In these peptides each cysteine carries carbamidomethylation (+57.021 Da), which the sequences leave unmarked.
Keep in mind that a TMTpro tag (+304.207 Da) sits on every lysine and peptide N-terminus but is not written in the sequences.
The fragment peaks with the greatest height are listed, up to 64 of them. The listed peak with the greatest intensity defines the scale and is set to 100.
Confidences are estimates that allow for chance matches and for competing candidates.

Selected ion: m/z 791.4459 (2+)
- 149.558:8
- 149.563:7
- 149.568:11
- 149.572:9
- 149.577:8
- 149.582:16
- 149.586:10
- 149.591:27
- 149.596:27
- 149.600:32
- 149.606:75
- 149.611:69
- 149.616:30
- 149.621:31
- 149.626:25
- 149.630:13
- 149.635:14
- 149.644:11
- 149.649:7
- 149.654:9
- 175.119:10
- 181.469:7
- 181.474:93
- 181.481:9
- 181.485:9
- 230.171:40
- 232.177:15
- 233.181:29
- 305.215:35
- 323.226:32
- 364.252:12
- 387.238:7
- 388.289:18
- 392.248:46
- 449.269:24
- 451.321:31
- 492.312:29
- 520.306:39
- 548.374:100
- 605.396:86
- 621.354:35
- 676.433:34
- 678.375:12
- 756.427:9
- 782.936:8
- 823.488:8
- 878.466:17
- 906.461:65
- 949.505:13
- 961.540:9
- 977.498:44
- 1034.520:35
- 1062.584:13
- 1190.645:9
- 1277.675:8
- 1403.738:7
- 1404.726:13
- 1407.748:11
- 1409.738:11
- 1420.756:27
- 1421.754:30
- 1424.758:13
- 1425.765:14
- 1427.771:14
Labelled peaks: 548.374 y2; 605.396 y3; 906.461 b7; 392.248 b1; 977.498 b8; 520.306 b3; 1034.520 b9; 305.215 cleaved tag; 621.354 b4; 676.433 y4; 451.321 y1; 492.312 a3; 449.269 b2; 878.466 a7; 1062.584 y8; 949.505 a8; 678.375 b5; 364.252 a1; 961.540 y7; 1190.645 y10; 782.936 p-NH3++
ID: SGATGNNAGPK
Probability correct: 0.99
Close rivals: n/a
Mods: only the fixed ones
Precursor mass error: +0.3 ppm
Bond coverage: 9 of 10
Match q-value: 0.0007
Protein's organism: Mus musculus

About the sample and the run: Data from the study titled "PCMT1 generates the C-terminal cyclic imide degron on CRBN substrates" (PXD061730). Species in the dataset: Homo sapiens and Mus musculus. Experimental condition: run type: fraction series; material: hippocampus; tmt channels: wild type and Crbn knockout mice (4 each); fraction: 7. Proteins were subjected to digestion with trypsin. The instrument in this experiment was Orbitrap Eclipse; ions were fragmented by HCD.